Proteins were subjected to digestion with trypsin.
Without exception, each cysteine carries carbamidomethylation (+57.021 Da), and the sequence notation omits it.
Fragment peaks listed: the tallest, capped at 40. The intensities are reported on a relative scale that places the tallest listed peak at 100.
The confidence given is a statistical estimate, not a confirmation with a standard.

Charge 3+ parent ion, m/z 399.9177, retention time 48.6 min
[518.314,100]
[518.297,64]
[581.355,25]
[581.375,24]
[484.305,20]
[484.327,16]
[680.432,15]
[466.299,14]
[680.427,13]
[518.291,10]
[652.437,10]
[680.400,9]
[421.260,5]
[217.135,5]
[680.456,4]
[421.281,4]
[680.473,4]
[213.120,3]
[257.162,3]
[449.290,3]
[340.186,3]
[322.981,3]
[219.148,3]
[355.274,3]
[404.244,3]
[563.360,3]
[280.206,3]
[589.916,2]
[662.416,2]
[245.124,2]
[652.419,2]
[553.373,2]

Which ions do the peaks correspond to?
421.26 is y3 | 518.31 is y4 | 355.27 is b3 | 484.33 is b4 | 581.38 is b5 | 680.43 is b6 | 257.16 is y2-NH3 | 466.30 is b4-H2O | 563.36 is b5-H2O | 662.42 is b6-H2O | 553.37 is a5

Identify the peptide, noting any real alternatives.
KLLEPVPFVR
Assignment confidence: almost certain

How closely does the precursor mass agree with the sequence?
m/z (calc) = 399.9167; error = +2.6 ppm.